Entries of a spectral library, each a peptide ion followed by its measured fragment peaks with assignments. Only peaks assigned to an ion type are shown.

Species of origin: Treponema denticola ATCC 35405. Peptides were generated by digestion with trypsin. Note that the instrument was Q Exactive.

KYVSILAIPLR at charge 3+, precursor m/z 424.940
136.075 218 Y immonium
158.094 93 y1-17
175.119 660 y1
193.132 139 y3^2
288.203 142 y2
368.229 304 y3-17
373.223 110 b3-18
385.256 999 y3
498.342 200 y4
569.377 453 y5
573.339 93 b5-18
591.350 251 b5
Match confidence: 99%

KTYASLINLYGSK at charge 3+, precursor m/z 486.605
129.102 999 y1-18
130.086 322 y1-17
136.076 728 Y immonium
147.113 483 y1
216.134 85 y2-18
234.145 171 y2
291.166 353 y3
391.199 83 internal NLY
454.229 351 y4
567.315 115 y5
664.360 134 b6
681.356 191 y6
Match confidence: 99%

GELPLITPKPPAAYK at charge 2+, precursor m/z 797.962
129.102 356 y1-18
130.086 204 y1-17
136.076 189 Y immonium
147.113 259 y1
159.076 78 a2
183.149 401 internal LP-28
187.071 275 b2
211.144 548 internal LP
226.155 168 internal PK
300.155 121 b3
310.176 89 y2
324.228 184 internal LPL
337.187 89 internal PPAA
397.208 113 b4
425.276 81 internal PLIT
500.250 81 internal PPAAY
510.293 71 b5
549.303 82 y5
562.334 76 internal PKPPAA
646.356 999 y6
648.390 90 y12^2
871.504 357 y8
972.551 251 y9
1085.635 113 y10
1295.772 116 y12
Match confidence: 99%

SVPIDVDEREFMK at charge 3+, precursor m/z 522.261
120.081 299 F immonium
129.102 310 y1-18
130.086 214 y1-17
147.113 218 y1
159.113 999 a2
183.149 650 internal PI-28
187.108 236 b2
201.124 50 internal ID-28
211.144 102 internal PI
229.118 52 internal ID
278.153 63 y2
286.151 46 internal ER
326.171 186 internal PID
420.207 117 y6^2
527.260 44 y8^2
562.263 66 b10-17^2
584.769 92 y9^2
641.314 59 y10^2
710.366 44 y5
821.399 39 y6-18
839.408 166 y6
954.440 158 y7
1053.500 87 y8
1168.530 221 y9
1281.617 64 y10
Match confidence: 99%